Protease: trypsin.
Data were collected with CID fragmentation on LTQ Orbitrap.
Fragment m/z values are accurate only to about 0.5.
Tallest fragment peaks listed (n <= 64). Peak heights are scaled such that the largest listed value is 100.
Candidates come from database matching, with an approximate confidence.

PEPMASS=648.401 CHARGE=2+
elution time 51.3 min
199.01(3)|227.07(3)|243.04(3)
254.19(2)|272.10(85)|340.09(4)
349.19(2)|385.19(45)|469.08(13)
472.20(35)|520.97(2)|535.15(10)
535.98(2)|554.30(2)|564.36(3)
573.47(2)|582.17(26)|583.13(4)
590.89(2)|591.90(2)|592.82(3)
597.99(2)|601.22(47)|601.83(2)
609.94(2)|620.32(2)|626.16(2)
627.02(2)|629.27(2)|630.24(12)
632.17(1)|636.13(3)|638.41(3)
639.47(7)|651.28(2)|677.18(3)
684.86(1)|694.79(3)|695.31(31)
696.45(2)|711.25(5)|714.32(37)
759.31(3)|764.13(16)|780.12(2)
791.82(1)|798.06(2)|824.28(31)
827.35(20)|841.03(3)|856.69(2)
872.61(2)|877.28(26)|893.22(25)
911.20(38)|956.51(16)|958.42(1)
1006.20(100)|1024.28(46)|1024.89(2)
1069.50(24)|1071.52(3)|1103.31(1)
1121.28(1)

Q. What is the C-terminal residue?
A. Arginine, i.e. R.

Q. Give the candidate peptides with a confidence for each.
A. ILLEILESIPR
Certainty: very strong, 99%
Competing matches: none found

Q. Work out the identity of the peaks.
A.
ion	m/z
y2	272.10
y3	385.19
y4	472.20
y5	601.22
y6	714.32
y7	827.35
y8	956.51
y9	1069.50
y9^2+	535.15
b2	227.07
b3	340.09
b4	469.08
b5	582.17
b6	695.31
b7	824.28
b8	911.20
b9	1024.28
b5-H2O	564.36
b6-H2O	677.18
b8-H2O	893.22
a2	199.01
p-H2O^2+	639.47
b6 M+1	696.45

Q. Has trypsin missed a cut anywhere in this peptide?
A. Zero.

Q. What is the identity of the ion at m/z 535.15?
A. It is y9^2+ at m/z 535.15: the last 9 residues (LEILESIPR), charge 2+.